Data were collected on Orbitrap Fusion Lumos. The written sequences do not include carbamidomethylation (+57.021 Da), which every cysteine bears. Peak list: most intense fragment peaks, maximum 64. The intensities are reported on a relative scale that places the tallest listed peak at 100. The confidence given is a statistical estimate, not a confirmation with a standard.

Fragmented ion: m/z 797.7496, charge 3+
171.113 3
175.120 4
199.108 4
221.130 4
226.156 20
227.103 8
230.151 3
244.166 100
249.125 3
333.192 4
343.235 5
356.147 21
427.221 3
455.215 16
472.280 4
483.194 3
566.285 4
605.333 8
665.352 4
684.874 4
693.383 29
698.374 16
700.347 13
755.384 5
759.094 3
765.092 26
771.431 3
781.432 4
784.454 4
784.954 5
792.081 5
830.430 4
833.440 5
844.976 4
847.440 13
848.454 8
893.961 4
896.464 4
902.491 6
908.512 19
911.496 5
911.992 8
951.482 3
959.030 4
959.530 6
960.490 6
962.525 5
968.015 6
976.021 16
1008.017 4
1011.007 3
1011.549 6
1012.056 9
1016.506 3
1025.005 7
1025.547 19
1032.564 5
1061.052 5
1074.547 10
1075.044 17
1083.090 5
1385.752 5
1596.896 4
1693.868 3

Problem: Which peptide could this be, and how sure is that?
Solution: KTFLDKDAQRLS(ph)PIPEEVPK
Confidence: 99%

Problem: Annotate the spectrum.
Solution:
y2: 244.166
b12-H3PO4 2+: 693.383
p-H3PO4 3+: 765.092
int PEE: 356.147
y2-H2O: 226.156
y8: 908.512
b18-H3PO4 2+: 1025.547
b18 2+ isotope: 1075.044
y6: 698.374
int PEEV: 455.215
b17-H3PO4 2+: 976.021
b14 2+: 847.440
b18 2+: 1074.547
b7: 848.454
int PE: 227.103
b16-H3PO4 2+ isotope: 911.992
b5: 605.333
b17 2+: 1025.005
y17-H3PO4 2+ isotope: 959.530
b16 2+: 960.490
b16-H3PO4 2+: 911.496
y19-H3PO4 2+: 1083.090
y3: 343.235
p-NH3 3+: 792.081
b12-H3PO4: 1385.752
y18-H3PO4 2+: 1032.564
int PE-CO: 199.108
int PIPEE: 566.285
y4: 472.280
y17-H3PO4 2+: 959.030
int PIPEEV: 665.352
int TF-CO: 221.130
y15-H3PO4 2+: 844.976
y17 2+: 1008.017
y15 2+: 893.961
y16 2+: 951.482
b17-NH3 2+: 1016.506
int TF: 249.125
b2: 230.151
b14: 1693.868